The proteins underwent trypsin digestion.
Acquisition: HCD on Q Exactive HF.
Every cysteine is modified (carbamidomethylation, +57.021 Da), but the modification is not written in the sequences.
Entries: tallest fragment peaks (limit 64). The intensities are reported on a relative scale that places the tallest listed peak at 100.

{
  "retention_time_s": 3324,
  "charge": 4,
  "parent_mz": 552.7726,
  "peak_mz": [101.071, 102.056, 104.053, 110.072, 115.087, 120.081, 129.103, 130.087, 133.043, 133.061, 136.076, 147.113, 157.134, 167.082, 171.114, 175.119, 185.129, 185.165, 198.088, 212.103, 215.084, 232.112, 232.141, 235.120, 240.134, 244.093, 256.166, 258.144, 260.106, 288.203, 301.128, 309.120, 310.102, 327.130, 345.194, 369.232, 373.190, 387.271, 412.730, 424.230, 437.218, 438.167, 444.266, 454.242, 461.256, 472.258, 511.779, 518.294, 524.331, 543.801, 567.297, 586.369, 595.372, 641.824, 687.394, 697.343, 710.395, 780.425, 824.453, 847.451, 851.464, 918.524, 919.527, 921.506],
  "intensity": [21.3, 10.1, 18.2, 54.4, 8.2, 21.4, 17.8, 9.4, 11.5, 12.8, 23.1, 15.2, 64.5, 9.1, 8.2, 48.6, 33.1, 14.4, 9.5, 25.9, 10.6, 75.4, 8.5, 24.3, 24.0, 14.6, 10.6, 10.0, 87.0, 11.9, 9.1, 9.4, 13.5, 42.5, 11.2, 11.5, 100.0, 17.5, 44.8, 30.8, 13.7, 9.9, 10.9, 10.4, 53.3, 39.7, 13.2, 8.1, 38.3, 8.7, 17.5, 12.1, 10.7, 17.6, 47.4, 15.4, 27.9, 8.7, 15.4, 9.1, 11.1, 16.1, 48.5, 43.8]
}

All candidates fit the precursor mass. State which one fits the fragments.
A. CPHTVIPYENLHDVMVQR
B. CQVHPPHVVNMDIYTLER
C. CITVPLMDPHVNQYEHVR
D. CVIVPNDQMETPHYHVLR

D

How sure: 0.99
Peak assignments:
- y1, 175.119
- y2, 288.203
- y3, 387.271
- y4, 524.331
- y5, 687.394
- y6, 824.453
- y6 2+, 412.730
- y7, 921.506
- y7 2+, 461.256
- y8 2+, 511.779
- y10 2+, 641.824
- b2, 260.106
- b3, 373.190
- b4, 472.258
- y9-H2O 2+, 567.297
- y11-NH3 2+, 697.343
- a1, 133.043
- a2, 232.112
- a3, 345.194
- a4, 444.266
- internal PN, 212.103
- internal PH, 235.120
- internal DQ, 244.093
- internal HY, 301.128
- internal PND, 327.130
- imm Q, 101.071
- imm E, 102.056
- imm M, 104.053
- imm H, 110.072
- imm Y, 136.076